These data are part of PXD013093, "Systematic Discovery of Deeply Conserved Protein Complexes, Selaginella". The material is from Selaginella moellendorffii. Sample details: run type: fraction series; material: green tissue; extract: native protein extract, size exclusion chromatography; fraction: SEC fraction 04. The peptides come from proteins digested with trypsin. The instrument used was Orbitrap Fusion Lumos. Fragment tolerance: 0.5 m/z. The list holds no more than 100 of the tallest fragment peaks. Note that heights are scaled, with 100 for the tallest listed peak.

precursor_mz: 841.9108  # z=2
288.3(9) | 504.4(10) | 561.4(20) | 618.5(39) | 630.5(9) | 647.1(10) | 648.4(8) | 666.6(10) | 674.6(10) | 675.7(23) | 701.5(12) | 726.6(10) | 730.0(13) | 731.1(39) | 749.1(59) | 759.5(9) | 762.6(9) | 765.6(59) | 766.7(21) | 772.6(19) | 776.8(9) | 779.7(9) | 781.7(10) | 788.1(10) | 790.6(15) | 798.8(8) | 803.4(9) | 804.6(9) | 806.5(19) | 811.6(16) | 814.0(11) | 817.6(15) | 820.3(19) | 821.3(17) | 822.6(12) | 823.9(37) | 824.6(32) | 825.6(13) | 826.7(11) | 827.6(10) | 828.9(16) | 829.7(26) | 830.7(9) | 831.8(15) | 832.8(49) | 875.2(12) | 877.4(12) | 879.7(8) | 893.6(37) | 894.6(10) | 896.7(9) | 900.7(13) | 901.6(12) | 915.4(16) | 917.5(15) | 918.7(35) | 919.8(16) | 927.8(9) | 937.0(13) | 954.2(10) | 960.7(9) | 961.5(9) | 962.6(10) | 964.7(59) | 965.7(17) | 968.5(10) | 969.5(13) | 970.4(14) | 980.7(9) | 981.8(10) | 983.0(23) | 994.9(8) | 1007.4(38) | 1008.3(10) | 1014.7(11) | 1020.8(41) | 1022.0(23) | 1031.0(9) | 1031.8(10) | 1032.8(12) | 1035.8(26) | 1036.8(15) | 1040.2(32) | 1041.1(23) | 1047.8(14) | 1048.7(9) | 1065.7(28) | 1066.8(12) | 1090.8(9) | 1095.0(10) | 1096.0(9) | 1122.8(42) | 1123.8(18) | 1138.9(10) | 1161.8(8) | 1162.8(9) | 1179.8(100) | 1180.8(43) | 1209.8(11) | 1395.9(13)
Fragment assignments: 288.3 [y2], 618.5 [y6], 765.6 [y7], 893.6 [y8], 964.7 [y9], 1035.8 [y10], 1122.8 [y11], 1179.8 [y12], 647.1 [y13++], 675.7 [y14++], 749.1 [y15++], 504.4 [b5], 648.4 [b7], 790.6 [b9], 918.7 [b10], 1065.7 [b11], 1209.8 [b13], 1395.9 [b15], 1161.8 [y12-H2O], 1162.8 [y12-NH3], 630.5 [b7-H2O], 701.5 [b8-H2O], 772.6 [b9-H2O], 900.7 [b10-H2O], 1047.8 [b11-H2O], 561.4 [b6 or y5], 832.8 [precursor-H2O++], 766.7 [y7 iso1], 894.6 [y8 iso1], 919.8 [b10 iso1], 965.7 [y9 iso1], 1036.8 [y10 iso1], 1048.7 [b11-H2O iso1], 1066.8 [b11 iso1], 1123.8 [y11 iso1], 1180.8 [y12 iso1]
Interpretation: GEFGIGSAAQFGSADLR (firm)
Mods: none; Monoisotopic mass: 1681.8060 Da; Matched intensity: 49%; Stretches of unproven order: G1-E2, G12-S13, A14-D15, L16-R17